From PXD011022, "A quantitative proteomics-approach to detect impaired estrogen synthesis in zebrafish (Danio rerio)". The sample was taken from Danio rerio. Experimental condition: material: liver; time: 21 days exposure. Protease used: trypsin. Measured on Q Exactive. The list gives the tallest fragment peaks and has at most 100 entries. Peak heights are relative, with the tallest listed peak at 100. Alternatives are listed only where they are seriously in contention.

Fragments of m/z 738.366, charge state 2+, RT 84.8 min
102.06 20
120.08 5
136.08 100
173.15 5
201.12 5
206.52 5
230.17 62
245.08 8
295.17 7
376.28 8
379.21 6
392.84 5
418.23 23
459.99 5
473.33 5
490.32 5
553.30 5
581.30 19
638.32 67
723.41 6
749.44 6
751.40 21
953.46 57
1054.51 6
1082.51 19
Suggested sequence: [TMT6plex]-GMYGISDEVYL
Match probability: 99%
Cleavages seen: 7 of 10
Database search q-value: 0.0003
Protein: L-lactate dehydrogenase B-B chain (ldhbb, Q6DGK2)
Residues: 280-290
Organism: Danio rerio
Specificity: one end was not made by the enzyme
Peak annotations:
* 295.17 = y2
* 418.23 = b2
* 581.30 = b3
* 638.32 = b4
* 751.40 = b5
* 953.46 = b7
* 1082.51 = b8
* 553.30 = a3
* 723.41 = a5
* 1054.51 = a8
* 201.12 = internal-IS
* 245.08 = internal-DE
* 102.06 = Imm-E
* 136.08 = Imm-Y
* 230.17 = intact tag